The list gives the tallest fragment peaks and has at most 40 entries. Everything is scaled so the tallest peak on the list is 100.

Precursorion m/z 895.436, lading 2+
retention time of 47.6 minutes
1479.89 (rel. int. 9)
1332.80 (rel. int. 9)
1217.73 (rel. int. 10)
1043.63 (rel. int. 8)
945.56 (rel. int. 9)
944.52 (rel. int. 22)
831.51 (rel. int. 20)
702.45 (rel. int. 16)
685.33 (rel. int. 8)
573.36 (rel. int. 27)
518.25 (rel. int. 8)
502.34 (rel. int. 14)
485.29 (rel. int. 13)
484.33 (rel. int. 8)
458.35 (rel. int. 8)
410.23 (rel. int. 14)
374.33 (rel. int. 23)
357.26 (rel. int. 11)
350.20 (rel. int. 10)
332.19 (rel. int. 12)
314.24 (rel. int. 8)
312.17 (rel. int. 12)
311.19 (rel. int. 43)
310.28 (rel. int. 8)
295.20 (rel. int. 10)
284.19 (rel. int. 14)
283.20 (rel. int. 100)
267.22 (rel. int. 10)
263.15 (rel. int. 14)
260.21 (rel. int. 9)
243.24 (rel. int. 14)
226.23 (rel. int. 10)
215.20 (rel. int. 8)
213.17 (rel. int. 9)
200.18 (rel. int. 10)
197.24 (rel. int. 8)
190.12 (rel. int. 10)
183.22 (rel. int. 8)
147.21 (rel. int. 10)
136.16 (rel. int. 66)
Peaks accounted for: y1 +K 147.21 | y2 +L 260.21 | y3 +N 374.33 | y4 +Q 502.34 | y6 +EA 702.45 | y7 +E 831.51 | y8 +I 944.52 | y9 +V 1043.63 | y11 +SS 1217.73 | y12 +D 1332.80 | y13 +F 1479.89 | b2 +YF 311.19 | b3 +F 458.35 | y2-NH3 243.24 | y3-NH3 357.26 | y4-H2O 484.33 | y4-NH3 485.29 | a2 283.20 | b4 or y5 573.36 | y8 isotope 945.56
Putative IDs:
#1 YFFDSSVIEEAQNLK (high, 99%)
Mods: none | Molecular formula: C82H120N18O27 | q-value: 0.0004 | Species: Apis mellifera | Observed mass: 1788.857 Da | Peptide ends: one end was not made by the enzyme | Residues whose order the peaks leave open: Y1-F2, E10-A11

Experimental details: The sample analysed here came from Apis mellifera. Recorded for this sample: material: hemocytes; extract: cell-surface tryptic shaving peptides. Digest: trypsin. Spectra were acquired by HCD fragmentation; the instrument was Orbitrap Exploris 240. Expect fragment mass errors of up to 0.5 m/z.